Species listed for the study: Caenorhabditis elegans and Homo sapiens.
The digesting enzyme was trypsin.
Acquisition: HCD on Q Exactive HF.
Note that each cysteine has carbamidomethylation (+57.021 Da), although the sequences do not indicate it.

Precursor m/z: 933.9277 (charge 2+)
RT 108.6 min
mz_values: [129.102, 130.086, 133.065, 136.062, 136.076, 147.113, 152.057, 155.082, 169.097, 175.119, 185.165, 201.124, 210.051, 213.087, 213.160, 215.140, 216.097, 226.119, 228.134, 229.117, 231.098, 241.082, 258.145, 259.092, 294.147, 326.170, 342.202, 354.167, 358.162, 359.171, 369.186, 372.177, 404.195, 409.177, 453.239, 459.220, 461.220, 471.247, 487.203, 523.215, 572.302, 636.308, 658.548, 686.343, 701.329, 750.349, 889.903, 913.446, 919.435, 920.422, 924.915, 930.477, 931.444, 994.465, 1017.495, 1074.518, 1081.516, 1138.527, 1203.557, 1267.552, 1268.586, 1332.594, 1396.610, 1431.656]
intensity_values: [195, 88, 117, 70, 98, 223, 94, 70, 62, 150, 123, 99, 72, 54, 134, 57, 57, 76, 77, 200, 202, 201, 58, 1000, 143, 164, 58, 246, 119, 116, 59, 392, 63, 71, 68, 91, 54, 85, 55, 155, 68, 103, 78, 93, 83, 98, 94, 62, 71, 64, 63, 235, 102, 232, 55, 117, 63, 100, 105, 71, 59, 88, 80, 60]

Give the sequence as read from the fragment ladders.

With a charge of 2+, the precursor at m/z 933.9277 amounts to 1865.841 Da as a neutral molecule.

y ladder, read from the C-terminal end, beginning with water plus a proton (19.018):
y1 147.113: +128.095 = K
y2 294.147: +147.034 = M(+15.99)
y3 409.177: +115.030 = D
y4 523.215: +114.038 = N
y5 636.308: +113.093 = L/I
y6 750.349: +114.041 = N
y8 994.465: +244.116 = possibly F + P, or L/I + M (order not shown)
y9 1081.516: +87.051 = S
y10 1138.527: +57.011 = G
y11 1267.552: +129.025 = E
y12 1396.610: +129.058 = E
Subtract the last y ion from the whole peptide (MH+): 470.24 = a gap, not read here

b ions, from the N-terminus, starting at a proton (1.007):
b2 259.092: +258.085 = tentatively E + E
b3 372.177: +113.085 = L/I
b4 471.247: +99.070 = V

Putting the steps together: [gap 258.085]LVEEGS[gap 244.116]NLNDM(+15.99)K. This is not a full sequence. L is written for L/I.

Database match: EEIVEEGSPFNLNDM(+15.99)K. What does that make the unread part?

The gap of 258.085 is EE, calculated 258.085.
The gap of 244.116 is PF, calculated 244.121.
Calculated mass 1865.835 Da; observed 1865.841 Da.

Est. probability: 99%
Ions assigned: 259.092 -> b2 | 372.177 -> b3 | 354.167 -> b3-H2O | 994.465 -> y8 | 147.113 -> y1 | 231.098 -> a2 | 241.082 -> b2-H2O | 229.117 -> internal-VE | 129.102 -> y1-H2O | 523.215 -> y4 | 294.147 -> y2 | 213.160 -> internal-IV | 185.165 -> internal-IV-CO | 358.162 -> internal-VEE | 1074.518 -> y10-CH4SO | 359.171 -> internal-PFN | 636.308 -> y5 | 1138.527 -> y10 | 201.124 -> internal-VE-CO | 750.349 -> y6 | 459.220 -> y4-CH4SO | 130.086 -> y1-NH3 | 471.247 -> b4 | 701.329 -> internal-PFNLND | 1396.610 -> y12 | 228.134 -> internal-NL | 409.177 -> y3 | 1267.552 -> y11 | 453.239 -> b4-H2O | 572.302 -> y5-CH4SO | 924.915 -> precursor-H2O++ | 1081.516 -> y9 | 342.202 -> internal-EIV | 1017.495 -> y9-CH4SO